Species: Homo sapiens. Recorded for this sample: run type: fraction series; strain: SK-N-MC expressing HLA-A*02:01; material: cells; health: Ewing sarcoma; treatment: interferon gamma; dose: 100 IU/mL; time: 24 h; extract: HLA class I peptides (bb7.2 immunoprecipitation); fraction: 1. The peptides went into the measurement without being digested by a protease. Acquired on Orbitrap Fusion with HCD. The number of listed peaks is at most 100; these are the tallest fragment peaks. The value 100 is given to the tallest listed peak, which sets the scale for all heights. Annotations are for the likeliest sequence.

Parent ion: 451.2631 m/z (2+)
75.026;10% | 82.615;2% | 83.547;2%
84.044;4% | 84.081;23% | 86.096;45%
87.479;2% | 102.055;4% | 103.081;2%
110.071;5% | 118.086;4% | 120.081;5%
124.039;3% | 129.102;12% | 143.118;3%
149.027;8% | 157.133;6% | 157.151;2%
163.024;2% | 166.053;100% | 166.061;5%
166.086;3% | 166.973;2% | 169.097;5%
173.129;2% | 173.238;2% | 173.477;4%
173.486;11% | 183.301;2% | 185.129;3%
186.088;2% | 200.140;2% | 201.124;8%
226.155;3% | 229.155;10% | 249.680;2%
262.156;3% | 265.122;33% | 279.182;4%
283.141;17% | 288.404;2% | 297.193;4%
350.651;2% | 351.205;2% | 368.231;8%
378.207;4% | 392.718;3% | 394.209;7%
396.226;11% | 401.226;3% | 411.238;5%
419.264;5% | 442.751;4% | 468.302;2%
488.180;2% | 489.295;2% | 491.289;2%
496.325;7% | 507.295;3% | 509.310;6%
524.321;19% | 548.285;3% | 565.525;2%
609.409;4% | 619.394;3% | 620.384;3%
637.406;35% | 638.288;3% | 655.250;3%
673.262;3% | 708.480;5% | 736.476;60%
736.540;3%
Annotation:
166.053,y1+ +M[Oxidation]
265.122,y2+ +V
378.207,y3+ +L
491.289,y4+ +I
226.155,b2+ +KP
297.193,b3+ +A
411.238,b4+ +N
524.321,b5+ +I
637.406,b6+ +L
736.476,b7+ +V
102.055,y1-CH4SO+
201.124,y2-CH4SO+
279.182,b3-H2O+
394.209,b4-NH3+
507.295,b5-NH3+
619.394,b6-H2O+
620.384,b6-NH3+
496.325,a5+
609.409,a6+
708.480,a7+
419.264,precursor-CH4SO++
442.751,precursor-NH3++
169.097,internal PA
186.088,internal AN
283.141,internal PAN
396.226,internal PANI
509.310,internal PANIL
84.081,immonium K-NH3
86.096,immonium L/I
First choice: KPANILVM[Oxidation] (99%)
Chemical formula: C40H72N10O11S
Theoretical neutral mass: 900.5103 Da
Precursor error: +1.5 ppm
Bond coverage: 6 of 7